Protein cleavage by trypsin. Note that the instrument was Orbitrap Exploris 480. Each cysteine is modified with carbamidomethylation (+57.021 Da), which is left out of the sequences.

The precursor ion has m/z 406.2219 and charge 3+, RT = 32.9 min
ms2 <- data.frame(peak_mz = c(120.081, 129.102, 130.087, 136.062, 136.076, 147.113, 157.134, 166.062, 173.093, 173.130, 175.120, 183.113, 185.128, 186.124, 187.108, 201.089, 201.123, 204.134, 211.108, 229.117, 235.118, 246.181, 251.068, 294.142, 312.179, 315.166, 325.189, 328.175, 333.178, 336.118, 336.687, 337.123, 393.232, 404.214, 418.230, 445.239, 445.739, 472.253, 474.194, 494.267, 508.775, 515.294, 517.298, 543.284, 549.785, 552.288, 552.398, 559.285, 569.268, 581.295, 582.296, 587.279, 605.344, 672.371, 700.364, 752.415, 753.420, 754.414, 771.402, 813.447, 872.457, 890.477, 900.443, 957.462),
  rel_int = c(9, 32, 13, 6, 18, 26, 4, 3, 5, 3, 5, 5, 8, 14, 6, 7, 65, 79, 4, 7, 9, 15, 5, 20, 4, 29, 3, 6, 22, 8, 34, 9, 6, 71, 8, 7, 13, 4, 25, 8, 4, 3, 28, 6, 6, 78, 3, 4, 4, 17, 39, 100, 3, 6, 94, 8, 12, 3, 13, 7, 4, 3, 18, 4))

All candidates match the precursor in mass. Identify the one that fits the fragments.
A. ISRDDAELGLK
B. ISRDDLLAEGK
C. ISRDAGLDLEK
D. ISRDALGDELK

Option B: ISRDDLLAEGK. In terms of matched b and y ions, the counts are 9 for A, 13 for B, 6 for C and 7 for D.

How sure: very strong, 99%
Fragment ions: y1 (147.113) | y2 (204.134) | y3 (333.178) | y4 (404.214) | y5 (517.298) | y9^2 (508.775) | y10^2 (552.288) | b2 (201.123) | b4 (472.253) | b5 (587.279) | b5^2 (294.142) | b6 (700.364) | b7 (813.447) | y1-H2O (129.102) | y1-NH3 (130.087) | y2-H2O (186.124) | y2-NH3 (187.108) | y3-H2O (315.166) | y10-H2O^2 (543.284) | b2-H2O (183.113) | b5-H2O (569.268) | a2 (173.130) | a5 (559.285) | a6 (672.371) | internal LA-CO (157.134) | internal LA (185.128) | internal DL (229.117) | internal SRDD (474.194)